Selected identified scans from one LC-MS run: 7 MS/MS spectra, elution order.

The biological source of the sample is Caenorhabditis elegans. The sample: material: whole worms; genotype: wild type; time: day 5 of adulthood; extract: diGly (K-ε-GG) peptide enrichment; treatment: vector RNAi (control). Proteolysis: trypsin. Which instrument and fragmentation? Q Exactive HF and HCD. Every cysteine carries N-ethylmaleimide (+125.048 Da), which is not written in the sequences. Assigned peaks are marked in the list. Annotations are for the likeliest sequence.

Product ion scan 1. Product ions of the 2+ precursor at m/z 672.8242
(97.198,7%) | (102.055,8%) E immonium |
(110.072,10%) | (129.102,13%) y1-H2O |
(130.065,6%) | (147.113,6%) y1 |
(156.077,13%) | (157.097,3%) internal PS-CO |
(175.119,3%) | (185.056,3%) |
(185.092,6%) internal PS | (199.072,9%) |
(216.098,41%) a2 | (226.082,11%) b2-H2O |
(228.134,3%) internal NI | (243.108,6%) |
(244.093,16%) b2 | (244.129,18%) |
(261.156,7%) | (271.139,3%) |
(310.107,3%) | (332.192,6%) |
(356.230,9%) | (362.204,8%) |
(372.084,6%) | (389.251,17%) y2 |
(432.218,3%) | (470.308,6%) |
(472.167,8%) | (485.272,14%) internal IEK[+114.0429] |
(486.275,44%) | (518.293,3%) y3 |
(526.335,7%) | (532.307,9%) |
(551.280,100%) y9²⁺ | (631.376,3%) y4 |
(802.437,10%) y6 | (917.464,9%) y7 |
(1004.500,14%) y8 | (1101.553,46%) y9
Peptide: NEPSDGNIEK[+114.0429]K
Estimated confidence: 95%
Share of listed intensity explained: 63%; Bonds covered: 8 of 10

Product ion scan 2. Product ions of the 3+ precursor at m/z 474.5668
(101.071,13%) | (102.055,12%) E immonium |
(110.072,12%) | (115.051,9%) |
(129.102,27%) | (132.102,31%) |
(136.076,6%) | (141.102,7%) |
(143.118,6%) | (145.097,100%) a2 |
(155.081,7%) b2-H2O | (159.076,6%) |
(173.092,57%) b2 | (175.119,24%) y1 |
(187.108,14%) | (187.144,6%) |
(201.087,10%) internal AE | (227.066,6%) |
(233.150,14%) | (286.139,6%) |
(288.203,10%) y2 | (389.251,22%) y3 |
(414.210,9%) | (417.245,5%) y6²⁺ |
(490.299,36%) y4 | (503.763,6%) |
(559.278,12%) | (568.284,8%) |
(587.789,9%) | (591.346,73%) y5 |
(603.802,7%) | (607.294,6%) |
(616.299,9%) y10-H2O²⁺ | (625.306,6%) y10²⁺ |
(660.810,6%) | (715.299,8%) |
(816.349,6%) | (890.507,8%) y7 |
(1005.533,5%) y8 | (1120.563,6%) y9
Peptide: TAEDDGK[+114.0429]TTTIR
Estimated confidence: 99%
Share of listed intensity explained: 62%; Bonds covered: 10 of 11

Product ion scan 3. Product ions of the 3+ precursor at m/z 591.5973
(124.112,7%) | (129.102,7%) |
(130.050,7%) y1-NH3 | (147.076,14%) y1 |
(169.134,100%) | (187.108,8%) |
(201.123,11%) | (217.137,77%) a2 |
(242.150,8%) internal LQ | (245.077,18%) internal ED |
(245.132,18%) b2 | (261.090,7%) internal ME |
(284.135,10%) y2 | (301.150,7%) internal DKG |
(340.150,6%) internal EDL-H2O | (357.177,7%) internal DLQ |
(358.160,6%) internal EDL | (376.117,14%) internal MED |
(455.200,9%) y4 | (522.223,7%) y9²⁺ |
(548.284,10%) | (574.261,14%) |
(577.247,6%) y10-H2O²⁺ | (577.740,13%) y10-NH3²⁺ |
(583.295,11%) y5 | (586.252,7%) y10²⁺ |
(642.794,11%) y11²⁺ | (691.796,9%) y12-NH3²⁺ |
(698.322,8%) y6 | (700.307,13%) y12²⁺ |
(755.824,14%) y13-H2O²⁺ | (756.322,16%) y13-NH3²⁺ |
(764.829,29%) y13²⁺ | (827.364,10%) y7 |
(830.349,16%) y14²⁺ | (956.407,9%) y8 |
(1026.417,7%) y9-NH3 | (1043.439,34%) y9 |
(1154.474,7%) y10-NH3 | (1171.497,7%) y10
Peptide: LMEDLQSEEDKGNHQ
Estimated confidence: 99%
Share of listed intensity explained: 74%; Bonds covered: 13 of 14

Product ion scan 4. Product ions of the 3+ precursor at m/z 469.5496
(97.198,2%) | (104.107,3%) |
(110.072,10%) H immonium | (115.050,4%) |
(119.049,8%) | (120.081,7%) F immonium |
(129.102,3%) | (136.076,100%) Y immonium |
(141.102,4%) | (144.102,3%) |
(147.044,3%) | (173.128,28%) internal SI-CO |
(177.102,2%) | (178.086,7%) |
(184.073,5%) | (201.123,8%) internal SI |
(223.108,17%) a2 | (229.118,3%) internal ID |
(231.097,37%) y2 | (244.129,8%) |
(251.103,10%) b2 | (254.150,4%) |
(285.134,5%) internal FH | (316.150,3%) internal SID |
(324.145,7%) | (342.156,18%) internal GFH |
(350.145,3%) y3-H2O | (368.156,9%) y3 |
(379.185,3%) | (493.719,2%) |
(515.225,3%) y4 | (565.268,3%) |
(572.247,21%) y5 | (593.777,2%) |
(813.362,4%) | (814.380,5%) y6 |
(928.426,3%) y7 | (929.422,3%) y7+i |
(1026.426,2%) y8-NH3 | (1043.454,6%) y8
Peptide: YSIDNK[+114.0429]GFHPD
Estimated confidence: 99%
Share of listed intensity explained: 79%; Bonds covered: 8 of 10

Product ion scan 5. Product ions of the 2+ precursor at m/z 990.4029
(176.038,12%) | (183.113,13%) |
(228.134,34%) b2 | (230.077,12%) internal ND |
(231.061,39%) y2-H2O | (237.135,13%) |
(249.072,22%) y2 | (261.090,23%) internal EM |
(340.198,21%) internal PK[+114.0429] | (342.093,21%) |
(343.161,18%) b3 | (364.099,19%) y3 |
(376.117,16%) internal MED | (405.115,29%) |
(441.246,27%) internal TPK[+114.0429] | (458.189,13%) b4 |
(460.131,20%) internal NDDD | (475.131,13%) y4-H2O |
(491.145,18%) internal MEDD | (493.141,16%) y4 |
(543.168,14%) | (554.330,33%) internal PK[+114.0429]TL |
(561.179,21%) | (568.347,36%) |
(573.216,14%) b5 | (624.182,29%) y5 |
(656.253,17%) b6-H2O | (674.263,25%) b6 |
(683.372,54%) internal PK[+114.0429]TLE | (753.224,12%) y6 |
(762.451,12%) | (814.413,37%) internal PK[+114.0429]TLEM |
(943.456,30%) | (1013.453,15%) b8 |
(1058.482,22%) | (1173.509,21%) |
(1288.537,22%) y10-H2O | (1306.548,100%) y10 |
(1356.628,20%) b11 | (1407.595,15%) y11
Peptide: INDDDTPK[+114.0429]TLEMEDDD
Estimated confidence: 99%
Share of listed intensity explained: 74%; Bonds covered: 11 of 15

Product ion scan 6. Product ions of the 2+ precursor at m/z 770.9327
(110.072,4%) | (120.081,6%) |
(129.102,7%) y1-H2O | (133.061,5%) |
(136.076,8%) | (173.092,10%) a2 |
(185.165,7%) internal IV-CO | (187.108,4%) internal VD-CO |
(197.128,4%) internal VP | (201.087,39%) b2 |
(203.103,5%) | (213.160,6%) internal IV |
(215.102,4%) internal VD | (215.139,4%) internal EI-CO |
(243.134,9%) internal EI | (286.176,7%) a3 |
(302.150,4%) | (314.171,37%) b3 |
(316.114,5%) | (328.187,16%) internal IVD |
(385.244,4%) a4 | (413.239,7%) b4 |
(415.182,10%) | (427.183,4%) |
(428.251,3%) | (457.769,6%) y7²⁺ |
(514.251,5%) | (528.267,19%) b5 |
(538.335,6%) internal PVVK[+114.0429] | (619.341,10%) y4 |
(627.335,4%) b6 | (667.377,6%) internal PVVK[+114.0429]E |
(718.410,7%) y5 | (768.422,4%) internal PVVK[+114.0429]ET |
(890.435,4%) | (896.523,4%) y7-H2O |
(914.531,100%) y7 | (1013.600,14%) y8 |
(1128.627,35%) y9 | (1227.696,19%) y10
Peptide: AEIVDVPVVK[+114.0429]ETK
Estimated confidence: 95%
Share of listed intensity explained: 86%; Bonds covered: 7 of 12

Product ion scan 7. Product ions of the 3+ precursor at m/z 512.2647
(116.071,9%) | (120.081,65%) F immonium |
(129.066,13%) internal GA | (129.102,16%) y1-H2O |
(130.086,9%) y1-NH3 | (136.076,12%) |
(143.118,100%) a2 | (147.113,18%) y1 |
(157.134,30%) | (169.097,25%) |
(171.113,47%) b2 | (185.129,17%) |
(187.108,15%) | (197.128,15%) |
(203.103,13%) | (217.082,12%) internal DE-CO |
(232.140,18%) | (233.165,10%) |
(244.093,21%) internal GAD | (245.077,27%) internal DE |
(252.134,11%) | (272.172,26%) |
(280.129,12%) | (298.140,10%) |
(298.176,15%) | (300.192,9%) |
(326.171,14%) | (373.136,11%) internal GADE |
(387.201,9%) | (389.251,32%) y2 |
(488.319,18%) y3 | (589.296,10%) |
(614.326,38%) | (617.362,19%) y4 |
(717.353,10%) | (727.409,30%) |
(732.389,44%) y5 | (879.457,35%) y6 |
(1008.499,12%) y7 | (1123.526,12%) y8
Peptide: GLIGADEFDEVK[+114.0429]K
Estimated confidence: 99%
Share of listed intensity explained: 59%; Bonds covered: 9 of 12